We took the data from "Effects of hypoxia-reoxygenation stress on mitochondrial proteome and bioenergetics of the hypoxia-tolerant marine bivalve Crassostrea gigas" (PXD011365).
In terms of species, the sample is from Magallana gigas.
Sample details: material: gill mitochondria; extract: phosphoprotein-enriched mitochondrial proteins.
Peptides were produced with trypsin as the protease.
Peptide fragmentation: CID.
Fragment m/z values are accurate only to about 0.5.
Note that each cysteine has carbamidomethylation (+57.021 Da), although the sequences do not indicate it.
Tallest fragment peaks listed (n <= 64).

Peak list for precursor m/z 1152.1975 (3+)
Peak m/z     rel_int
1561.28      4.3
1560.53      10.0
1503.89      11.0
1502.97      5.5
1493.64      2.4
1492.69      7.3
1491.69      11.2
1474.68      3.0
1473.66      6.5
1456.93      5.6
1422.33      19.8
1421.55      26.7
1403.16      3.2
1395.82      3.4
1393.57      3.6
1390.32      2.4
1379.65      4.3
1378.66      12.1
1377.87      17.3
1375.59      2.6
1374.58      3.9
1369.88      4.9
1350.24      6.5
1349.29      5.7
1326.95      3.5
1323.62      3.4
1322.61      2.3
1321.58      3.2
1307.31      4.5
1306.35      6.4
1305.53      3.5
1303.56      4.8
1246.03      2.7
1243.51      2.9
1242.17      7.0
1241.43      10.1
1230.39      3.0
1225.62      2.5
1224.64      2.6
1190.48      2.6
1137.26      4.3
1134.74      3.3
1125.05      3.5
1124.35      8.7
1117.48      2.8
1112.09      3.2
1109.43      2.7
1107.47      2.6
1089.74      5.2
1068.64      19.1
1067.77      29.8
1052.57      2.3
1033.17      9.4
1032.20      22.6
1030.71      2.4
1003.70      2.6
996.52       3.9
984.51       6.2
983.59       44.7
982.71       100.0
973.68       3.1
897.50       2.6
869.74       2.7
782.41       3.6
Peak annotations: y6 = 782.41 | y7 +D = 897.50 | y8 +V = 996.52 | y10 +DI = 1224.64 | y11 +V = 1323.62 | y16^2 = 982.71 | y17^2 +V = 1032.20 | y18^2 +A = 1067.77 | y19^2 +I = 1124.35 | y21^2 +YA = 1241.43 | y23^2 +SE = 1349.29 | y24^2 +G = 1377.87 | y25^2 +S = 1421.55 | y27^2 +DY = 1560.53 | b12 = 1321.58 | b14 +AV = 1491.69 | b11-H2O = 1190.48 | b12-H2O = 1303.56 | b13-H2O = 1374.58 | b14-H2O = 1473.66 | y10 isotope = 1225.62 | b12 isotope = 1322.61 | b13-H2O isotope = 1375.59 | b14-H2O isotope = 1474.68 | b14 isotope = 1492.69
Peptide call: TSFDYSGSEYAIAVPEREEVDIVDMEDIFK
Est. probability: 99%
Elemental formula: C153H228N34O55S; Calculated monoisotopic mass: 3453.5810 Da; Precursor error: -3.0 ppm; Matched intensity: 55%; Residues the ladder does not order: T1-F3, D4-Y5, S8-E9, Y10-A11, P15-E19, D21-I22, M25-K30